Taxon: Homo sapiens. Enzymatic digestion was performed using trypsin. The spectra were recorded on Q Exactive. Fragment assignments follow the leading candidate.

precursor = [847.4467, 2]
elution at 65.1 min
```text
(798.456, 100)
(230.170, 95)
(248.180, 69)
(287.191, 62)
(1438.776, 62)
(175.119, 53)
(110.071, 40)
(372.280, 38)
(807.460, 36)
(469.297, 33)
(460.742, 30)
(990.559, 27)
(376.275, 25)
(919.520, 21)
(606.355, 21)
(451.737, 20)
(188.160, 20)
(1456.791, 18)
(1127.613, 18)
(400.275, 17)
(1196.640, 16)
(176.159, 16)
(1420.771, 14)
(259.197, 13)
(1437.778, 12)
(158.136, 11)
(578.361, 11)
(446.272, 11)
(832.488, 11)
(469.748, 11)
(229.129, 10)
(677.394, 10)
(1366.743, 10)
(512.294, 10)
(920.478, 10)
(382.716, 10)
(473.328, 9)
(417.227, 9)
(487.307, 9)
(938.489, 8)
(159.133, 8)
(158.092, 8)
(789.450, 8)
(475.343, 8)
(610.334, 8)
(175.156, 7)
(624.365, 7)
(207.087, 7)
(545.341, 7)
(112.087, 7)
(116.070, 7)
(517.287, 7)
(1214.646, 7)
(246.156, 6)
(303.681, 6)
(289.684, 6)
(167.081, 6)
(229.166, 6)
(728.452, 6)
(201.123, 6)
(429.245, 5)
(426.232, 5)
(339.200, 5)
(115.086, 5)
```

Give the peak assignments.
175.119: y1
246.156: y2
446.272: y4
545.341: y5
832.488: y8
919.520: y9
990.559: y10
1127.613: y11
287.191: b1
400.275: b2
158.092: y1-NH3
229.129: y2-NH3
429.245: y4-NH3
1196.640: y12-H3PO4
469.297: b3-H3PO4
606.355: b4-H3PO4
677.394: b5-H3PO4
426.232: b7-H3PO4^2
938.489: b8-H3PO4
469.748: b8-H3PO4^2
259.197: a1
372.280: a2
798.456: precursor-H3PO4^2
201.123: int SI
110.071: imm. H
112.087: imm. R-NH3
230.170: cleaved tag

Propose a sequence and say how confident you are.
1) [TMT6plex]-GIS[Phospho]HASSSIVSLAR: 99%

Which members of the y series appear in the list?
y1, y2, y4, y5, y8, y9, y10 and y11.

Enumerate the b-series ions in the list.
b1 and b2.

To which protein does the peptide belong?
OTU domain-containing protein 7B (OTUD7B, Q6GQQ9), residues 98 to 111.

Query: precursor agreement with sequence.
A theoretical m/z of 847.4454 puts the error at +1.5 ppm.